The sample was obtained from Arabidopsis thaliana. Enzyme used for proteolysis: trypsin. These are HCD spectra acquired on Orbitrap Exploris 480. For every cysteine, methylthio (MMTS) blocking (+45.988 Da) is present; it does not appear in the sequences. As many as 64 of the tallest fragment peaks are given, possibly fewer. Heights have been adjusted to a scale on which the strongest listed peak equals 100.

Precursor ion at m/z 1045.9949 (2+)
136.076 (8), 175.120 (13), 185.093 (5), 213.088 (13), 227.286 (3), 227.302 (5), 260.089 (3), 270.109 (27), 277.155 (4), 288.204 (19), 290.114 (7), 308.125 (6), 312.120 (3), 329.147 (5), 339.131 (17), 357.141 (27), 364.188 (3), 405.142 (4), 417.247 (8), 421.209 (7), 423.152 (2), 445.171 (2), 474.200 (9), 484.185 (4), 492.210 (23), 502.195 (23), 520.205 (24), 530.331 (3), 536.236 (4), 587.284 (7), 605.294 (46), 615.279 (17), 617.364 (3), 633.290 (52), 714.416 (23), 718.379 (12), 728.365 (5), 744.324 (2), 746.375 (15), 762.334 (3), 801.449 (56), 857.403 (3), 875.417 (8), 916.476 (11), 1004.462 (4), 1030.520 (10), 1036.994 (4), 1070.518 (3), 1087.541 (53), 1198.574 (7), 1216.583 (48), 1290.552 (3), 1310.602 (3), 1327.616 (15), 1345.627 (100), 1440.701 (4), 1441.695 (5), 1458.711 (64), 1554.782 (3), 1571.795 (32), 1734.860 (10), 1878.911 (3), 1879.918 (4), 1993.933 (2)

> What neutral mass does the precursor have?
The expression (m/z − 1.00728) × 2 evaluates to 2089.975 Da.

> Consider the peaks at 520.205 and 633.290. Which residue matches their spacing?
The spacing of 113.085 matches leucine or isoleucine (L/I), whose residue mass is 113.084.

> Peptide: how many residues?
19 amino acid residues.

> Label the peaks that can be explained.
Y immonium: 136.076
y1: 175.120
a2: 185.093
b2: 213.088
DGS internal: 260.089
b3: 270.109
YL internal: 277.155
y2: 288.204
GSY-H2O internal: 290.114
GSY internal: 308.125
a4: 329.147
b4-H2O: 339.131
b4: 357.141
SYL internal: 364.188
y3: 417.247
GSYL internal: 421.209
DGSY internal: 423.152
a5: 492.210
b5-H2O: 502.195
b5: 520.205
y4: 530.331
a6: 605.294
b6-H2O: 615.279
y5: 617.364
b6: 633.290
y6: 714.416
a7: 718.379
b7-H2O: 728.365
b7: 746.375
y7: 801.449
b8-H2O: 857.403
b8: 875.417
y8: 916.476
b9: 1004.462
y9: 1030.520
precursor-H2O^2: 1036.994
y10-NH3: 1070.518
y10: 1087.541
y11-H2O: 1198.574
y11: 1216.583
b12: 1290.552
y12-H2O: 1327.616
y12: 1345.627
y13-H2O: 1440.701
y13-NH3: 1441.695
y13: 1458.711
y14-NH3: 1554.782
y14: 1571.795
y15: 1734.860
y17: 1878.911
y17 isotope: 1879.918
y18: 1993.933

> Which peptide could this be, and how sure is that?
1. PDGSYLIEEGNDSPSLELR - 99%